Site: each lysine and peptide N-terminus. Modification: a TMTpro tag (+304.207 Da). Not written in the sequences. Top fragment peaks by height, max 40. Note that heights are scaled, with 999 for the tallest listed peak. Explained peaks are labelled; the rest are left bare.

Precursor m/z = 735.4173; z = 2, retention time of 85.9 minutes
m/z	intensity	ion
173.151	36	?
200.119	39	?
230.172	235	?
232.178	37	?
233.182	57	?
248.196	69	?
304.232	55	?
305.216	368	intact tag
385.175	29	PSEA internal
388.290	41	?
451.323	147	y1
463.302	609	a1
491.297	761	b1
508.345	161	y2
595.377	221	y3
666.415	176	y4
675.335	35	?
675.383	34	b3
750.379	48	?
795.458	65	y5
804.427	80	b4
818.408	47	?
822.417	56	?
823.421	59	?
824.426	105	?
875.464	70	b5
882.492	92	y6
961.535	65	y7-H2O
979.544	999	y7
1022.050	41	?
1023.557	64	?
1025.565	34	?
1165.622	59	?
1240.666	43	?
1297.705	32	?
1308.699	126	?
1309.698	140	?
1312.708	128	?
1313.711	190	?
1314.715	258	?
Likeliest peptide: WPSEASGK (0.90)
Modified residues: only the fixed ones
Mass error: +2.0 ppm
Matched intensity: 66%
Bonds covered: 7 of 7
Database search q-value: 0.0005
Protein: Transport and Golgi organization protein 1 homolog (Mia3, Q8BI84)
Taxon: Mus musculus
Stretches of unproven order: none

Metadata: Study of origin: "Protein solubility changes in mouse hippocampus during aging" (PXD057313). This one is from Mus musculus. Sample conditions: run type: fraction series; material: hippocampus; fraction: 6. The digestion used trypsin. Spectra were acquired by HCD fragmentation; the instrument was Orbitrap Exploris 480.